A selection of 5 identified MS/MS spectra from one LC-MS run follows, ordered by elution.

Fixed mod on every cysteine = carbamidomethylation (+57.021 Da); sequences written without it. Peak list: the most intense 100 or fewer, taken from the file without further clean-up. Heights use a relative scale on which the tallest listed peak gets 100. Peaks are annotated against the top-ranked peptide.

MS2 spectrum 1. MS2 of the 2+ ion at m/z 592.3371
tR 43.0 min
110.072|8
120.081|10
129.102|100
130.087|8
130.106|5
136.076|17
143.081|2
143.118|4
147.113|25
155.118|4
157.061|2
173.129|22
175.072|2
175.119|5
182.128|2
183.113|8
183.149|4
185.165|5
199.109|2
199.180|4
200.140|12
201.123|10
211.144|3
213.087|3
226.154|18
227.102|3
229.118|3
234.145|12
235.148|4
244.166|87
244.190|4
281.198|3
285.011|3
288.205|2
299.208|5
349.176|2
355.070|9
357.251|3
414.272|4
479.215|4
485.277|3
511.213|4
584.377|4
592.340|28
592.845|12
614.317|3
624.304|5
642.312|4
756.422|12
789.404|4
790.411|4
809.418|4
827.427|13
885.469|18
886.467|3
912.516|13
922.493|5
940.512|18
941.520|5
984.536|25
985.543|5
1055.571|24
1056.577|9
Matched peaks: y1 +K (147.113), y2 +P (244.166), y3 +L (357.251), y4 +G (414.272), y6 +GL (584.377), y8 +GD (756.422), y9 +E (885.469), y10 +V (984.536), y11 +A (1055.571), b2 +KA (200.140), b3 +V (299.208), b5 +EG (485.277), b9 (827.427), b10 +L (940.512), y1-H2O (129.102), y1-NH3 (130.087), y2-H2O (226.154), b2-H2O (182.128), b2-NH3 (183.113), b3-H2O (281.198), b9-H2O (809.418), b10-H2O (922.493), a10 (912.516), precursor²⁺ (592.340), int. LP-CO (183.149), int. VE-CO (201.123), int. LP (211.144), int. VE (229.118), y1-H2O 13C (130.106), precursor²⁺ 13C (592.845), y9 13C (886.467), b10 13C (941.520), y10 13C (985.543), y11 13C (1056.577)
Peptide matches:
1) KAVEGDGLGLPK, probability 99%
Calculated mass: 1182.6608 Da
From protein: Putative uncoupling protein (UCP, Q8SA58)
Measured neutral mass: 1182.660 Da

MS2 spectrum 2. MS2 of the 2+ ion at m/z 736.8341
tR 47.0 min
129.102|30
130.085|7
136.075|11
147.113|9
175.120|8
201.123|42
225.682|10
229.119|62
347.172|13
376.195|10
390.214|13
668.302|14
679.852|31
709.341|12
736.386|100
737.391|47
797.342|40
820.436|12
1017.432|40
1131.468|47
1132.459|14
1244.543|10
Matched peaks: y1 +R (175.120), y3 +SN (376.195), y5 +EY (668.302), y6 +E (797.342), y8 +GY (1017.432), y9 +N (1131.468), b2 +VE (229.119), a2 (201.123), Imm-Y (136.075)
Peptide matches:
1) VEINGYEEYSNR, probability 99%
Calculated mass: 1471.6579 Da
From protein: Glycoside hydrolase family 31 N-terminal domain-containing protein (LOC101249477, A0A3Q7IM70)
Measured neutral mass: 1471.654 Da

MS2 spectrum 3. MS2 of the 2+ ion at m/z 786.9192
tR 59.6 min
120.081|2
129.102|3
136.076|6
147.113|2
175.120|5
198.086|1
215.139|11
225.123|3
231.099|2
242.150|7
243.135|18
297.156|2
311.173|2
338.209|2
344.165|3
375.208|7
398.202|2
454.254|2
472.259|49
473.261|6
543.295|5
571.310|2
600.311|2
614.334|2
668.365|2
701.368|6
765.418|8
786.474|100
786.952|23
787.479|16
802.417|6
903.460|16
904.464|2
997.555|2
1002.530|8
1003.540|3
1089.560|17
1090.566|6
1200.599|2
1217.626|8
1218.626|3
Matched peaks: y1 +K (147.113), y3 +PM (375.208), y4 +P (472.259), y5 +A (543.295), y6 +A (614.334), y7 +S (701.368), y8 +T (802.417), y9 +T (903.460), y10 +V (1002.530), y11 +S (1089.560), y12 +Q (1217.626), b2 +EL (243.135), b5 +IQS (571.310), y1-H2O (129.102), y12-NH3 (1200.599), y12-H2O²⁺ (600.311), b2-H2O (225.123), b3-H2O (338.209), a2 (215.139), int. IQ (242.150), y4 13C (473.261), y9 13C (904.464), y10 13C (1003.540), y11 13C (1090.566), y12 13C (1218.626)
Peptide matches:
1) ELIQSVTTSAAPPMK, probability 99%
Calculated mass: 1571.8229 Da
From protein: C3H1-type domain-containing protein (LOC101262841, A0A3Q7EUP2)
Measured neutral mass: 1571.824 Da

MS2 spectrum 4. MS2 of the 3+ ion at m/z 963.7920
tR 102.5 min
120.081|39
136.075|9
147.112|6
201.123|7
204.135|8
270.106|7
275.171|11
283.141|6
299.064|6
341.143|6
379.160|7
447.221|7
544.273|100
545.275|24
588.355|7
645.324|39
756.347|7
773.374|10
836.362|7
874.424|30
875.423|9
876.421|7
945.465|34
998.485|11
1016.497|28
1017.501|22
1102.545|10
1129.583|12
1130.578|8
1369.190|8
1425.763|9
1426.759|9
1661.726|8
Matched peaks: y1 +K (147.112), y2 +G (204.135), y3 +A (275.171), y5 +GD (447.221), y6 +P (544.273), y7 +T (645.324), y8 +Q (773.374), y9 +T (874.424), y10 +A (945.465), y11 +A (1016.497), y12 +L (1129.583), b3 +TYN (379.160), b16 (1661.726), y8-NH3 (756.347), y11-H2O (998.485), b8-NH3 (836.362), int. PGD (270.106), int. PGDA (341.143), Imm-F (120.081), Imm-Y (136.075), y6 13C (545.275), y9 13C (875.423), y9 13C2 (876.421), y11 13C (1017.501), y12 13C (1130.578)
Peptide matches:
1) TYNFGNGVGFGDGFVEVLAATQTPGDAGK, probability 90%
Calculated mass: 2888.3617 Da
Measured neutral mass: 2888.354 Da

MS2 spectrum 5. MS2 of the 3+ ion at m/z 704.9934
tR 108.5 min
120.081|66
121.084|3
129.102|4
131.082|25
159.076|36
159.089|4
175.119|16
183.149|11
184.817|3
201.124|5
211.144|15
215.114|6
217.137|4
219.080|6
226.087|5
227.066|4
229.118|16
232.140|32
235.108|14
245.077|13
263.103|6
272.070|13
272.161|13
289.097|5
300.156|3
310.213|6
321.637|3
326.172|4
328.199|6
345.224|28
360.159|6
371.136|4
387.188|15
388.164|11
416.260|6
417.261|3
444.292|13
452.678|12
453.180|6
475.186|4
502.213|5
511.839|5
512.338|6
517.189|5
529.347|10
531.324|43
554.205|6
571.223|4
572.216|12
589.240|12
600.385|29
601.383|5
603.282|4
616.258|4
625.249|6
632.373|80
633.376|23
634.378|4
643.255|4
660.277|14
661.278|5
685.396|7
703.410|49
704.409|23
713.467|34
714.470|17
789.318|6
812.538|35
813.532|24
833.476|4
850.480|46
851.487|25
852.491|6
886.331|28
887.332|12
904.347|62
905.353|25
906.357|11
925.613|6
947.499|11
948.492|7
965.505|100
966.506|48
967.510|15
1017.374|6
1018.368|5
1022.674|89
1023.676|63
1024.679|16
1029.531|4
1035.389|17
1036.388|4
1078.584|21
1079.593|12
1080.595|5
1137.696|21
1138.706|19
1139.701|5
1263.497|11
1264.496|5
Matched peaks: y1 +R (175.119), y2 +G (232.140), y3 +L (345.224), y4 +V (444.292), y5 +S (531.324), y6 +T (632.373), y8 +FA (850.480), y9 +D (965.505), y10 +I (1078.584), b2 +QC (289.097), b3 +V (388.164), b4 +N (502.213), b5 +S (589.240), b6 +A (660.277), b7 +E (789.318), b8 +D (904.347), b9 +M (1035.389), b11 +ID (1263.497), y2-NH3 (215.114), y3-NH3 (328.199), y7-H2O (685.396), y9-H2O (947.499), b2-NH3 (272.070), b3-NH3 (371.136), b5-NH3 (572.216), b6-NH3 (643.255), b8-H2O (886.331), b9-H2O (1017.374), int. ID-CO (201.124), int. ED-H2O (227.066), int. ID (229.118), int. DF-CO (235.108), int. ED (245.077), int. DF (263.103), int. DMI (360.159), int. DMID (475.186), Imm-F (120.081), Imm-F 13C (121.084), y6 13C (633.376), y6 13C2 (634.378), b6 13C (661.278), y8 13C (851.487), y8 13C2 (852.491), b8-H2O 13C (887.332), b8 13C (905.353), b8 13C2 (906.357), y9 13C (966.506), y9 13C2 (967.510), b9-H2O 13C (1018.368), b9 13C (1036.388), y10 13C (1079.593), y10 13C2 (1080.595), b11 13C (1264.496)
Peptide matches:
1) QCVNSAEDMIDFATSVLGR, probability 99%
Calculated mass: 2111.9616 Da
Measured neutral mass: 2111.958 Da
Apparently also in the isolation window: SALDPIVIAIALGR, 2+, precursor 704.93. Ions: b2 (159.076), b3 (272.161), b4 (387.188), y4 (416.260), y5 (529.347), y6 (600.385), y7 (713.467), y8 (812.538), y9 (925.613), y10 (1022.674), y11 (1137.696)

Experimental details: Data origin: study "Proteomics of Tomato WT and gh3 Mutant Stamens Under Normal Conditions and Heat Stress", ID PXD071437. The biological source of the sample is Solanum lycopersicum. Sample details: strain: Micro-Tom; material: stamens from 10 mm floral buds. The digestion used trypsin. The instrument in this experiment was Q Exactive.